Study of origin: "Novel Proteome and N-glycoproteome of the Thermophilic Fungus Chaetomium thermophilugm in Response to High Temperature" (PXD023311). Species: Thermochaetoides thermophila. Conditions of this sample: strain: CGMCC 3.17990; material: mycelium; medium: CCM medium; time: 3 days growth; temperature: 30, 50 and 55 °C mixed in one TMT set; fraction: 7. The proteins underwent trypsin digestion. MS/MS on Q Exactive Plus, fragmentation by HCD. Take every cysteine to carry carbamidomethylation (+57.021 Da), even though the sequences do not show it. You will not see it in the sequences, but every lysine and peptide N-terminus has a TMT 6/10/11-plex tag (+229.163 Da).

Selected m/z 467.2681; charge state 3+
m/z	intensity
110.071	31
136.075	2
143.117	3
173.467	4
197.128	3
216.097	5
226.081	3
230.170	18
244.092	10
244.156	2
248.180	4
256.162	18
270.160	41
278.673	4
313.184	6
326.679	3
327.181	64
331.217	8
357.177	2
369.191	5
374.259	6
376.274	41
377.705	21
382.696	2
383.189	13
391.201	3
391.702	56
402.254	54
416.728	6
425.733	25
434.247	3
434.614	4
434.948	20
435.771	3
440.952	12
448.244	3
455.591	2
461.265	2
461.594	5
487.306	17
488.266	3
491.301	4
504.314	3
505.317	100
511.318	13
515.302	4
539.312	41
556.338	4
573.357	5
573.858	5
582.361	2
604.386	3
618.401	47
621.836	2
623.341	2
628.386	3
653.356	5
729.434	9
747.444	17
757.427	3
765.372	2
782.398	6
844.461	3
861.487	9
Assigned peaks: 110.071 imm. H, 216.097 int. NE-28, 226.081 int. NE-18, 230.170 cleaved tag, 244.092 int. NE, 244.156 y2-18^2, 270.160 b3^2, 327.181 b4^2, 331.217 b1, 357.177 int. NEI, 374.259 a2, 376.274 y1, 382.696 b5-18^2, 383.189 b5-17^2, 391.702 b5^2, 402.254 b2, 448.244 b6^2, 461.265 parent-18^3, 461.594 parent-17^3, 487.306 y2-18, 505.317 y2, 511.318 a3, 539.312 b3, 618.401 y3, 653.356 b4, 729.434 y4-18, 747.444 y4, 765.372 b5-17, 782.398 b5, 844.461 y5-17, 861.487 y5
Sequence: TAHNEIEK (prob. 0.99)
Modifications: only the fixed ones | Monoisotopic mass: 1398.7873 Da | Precursor error: -3.4 ppm | Matched intensity: 77% | Backbone bonds with an ion: 7 of 7 | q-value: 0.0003 | Source protein: Putative specific RNA polymerase II transcription factor (CTHT_0041170, G0SA66) | Protein positions: 333-340 | Order not shown by the fragments: none